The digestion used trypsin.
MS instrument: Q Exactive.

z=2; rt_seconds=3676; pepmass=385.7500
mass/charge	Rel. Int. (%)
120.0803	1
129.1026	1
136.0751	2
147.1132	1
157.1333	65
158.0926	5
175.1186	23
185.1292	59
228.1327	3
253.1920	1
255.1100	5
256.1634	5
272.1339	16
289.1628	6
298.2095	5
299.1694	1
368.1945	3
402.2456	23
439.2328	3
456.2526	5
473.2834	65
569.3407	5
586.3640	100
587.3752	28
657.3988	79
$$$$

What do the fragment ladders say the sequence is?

The precursor m/z of 385.7500 at charge 2+ translates to a neutral mass of 769.485 Da.

y series, read from the C-terminus, beginning at water plus a proton (19.018):
y1 175.1186: +156.1008 = R
y2 289.1628: +114.0442 = N
y3 402.2456: +113.0828 = L/I
y4 473.2834: +71.0378 = A
y5 586.3640: +113.0806 = L/I
y6 657.3988: +71.0348 = A
End of the y ladder to MH+: 113.09 = L/I

b ladder, read from the N-terminal end, beginning with a proton (1.007):
b2 185.1292: +184.1219 = a gap that could be A + L/I
b3 298.2095: +113.0803 = L/I

The matched peptide reads IALALNR and has a calculated mass of 769.481 Da. Telling L from I takes more than these masses.

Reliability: high, 90%
Peak assignments: {"157.1333": "a_2", "158.0926": "y_1-NH3", "175.1186": "y_1", "185.1292": "b_2", "228.1327": "internal LN", "256.1634": "internal ALA", "272.1339": "y_2-NH3", "289.1628": "y_2", "298.2095": "b_3", "299.1694": "internal ALN", "402.2456": "y_3", "456.2526": "y_4-NH3", "473.2834": "y_4", "569.3407": "y_5-NH3", "586.3640": "y_5", "657.3988": "y_6"}